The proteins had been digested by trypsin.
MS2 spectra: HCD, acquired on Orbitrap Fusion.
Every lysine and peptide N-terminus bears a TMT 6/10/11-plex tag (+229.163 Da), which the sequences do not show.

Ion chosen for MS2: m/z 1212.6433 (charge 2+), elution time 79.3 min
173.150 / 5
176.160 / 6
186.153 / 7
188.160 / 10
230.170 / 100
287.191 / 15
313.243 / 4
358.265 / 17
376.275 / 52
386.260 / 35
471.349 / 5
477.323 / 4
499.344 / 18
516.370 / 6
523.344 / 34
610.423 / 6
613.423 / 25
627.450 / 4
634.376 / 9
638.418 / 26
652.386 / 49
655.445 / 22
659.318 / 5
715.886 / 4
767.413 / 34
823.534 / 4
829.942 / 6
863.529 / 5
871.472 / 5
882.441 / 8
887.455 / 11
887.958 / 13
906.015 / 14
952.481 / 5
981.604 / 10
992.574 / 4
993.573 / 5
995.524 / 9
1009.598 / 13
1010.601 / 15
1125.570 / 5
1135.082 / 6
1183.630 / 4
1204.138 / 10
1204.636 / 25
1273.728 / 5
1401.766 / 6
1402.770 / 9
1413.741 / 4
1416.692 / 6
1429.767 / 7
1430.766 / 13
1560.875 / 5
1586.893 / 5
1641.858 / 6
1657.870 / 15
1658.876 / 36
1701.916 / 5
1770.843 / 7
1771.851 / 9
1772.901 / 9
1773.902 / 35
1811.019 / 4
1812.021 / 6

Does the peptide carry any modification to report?
No modifications to list.

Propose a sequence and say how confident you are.
GVIRPAGEGSFEIDDEFK
Assignment confidence: 0.99
Could also be: -

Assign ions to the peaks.
230.170,tag ion
287.191,b1
358.265,a2
376.275,y1
386.260,b2
471.349,a3
499.344,b3
523.344,y2
627.450,a4
634.376,y3-H2O
638.418,b4-NH3
652.386,y3
655.445,b4
767.413,y4
823.534,b6
863.529,b7-NH3
882.441,y5
981.604,a8
992.574,b8-NH3
993.573,b8-NH3+i
995.524,y6
1009.598,b8
1010.601,b8+i
1204.138,prec-NH3^2
1204.636,prec-NH3^2+i
1401.766,a12
1402.770,a12+i
1429.767,b12
1657.870,b14
1772.901,b15

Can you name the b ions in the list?
b1, b2, b3, b4, b6, b8, b12, b14 and b15.

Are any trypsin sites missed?
No site was missed.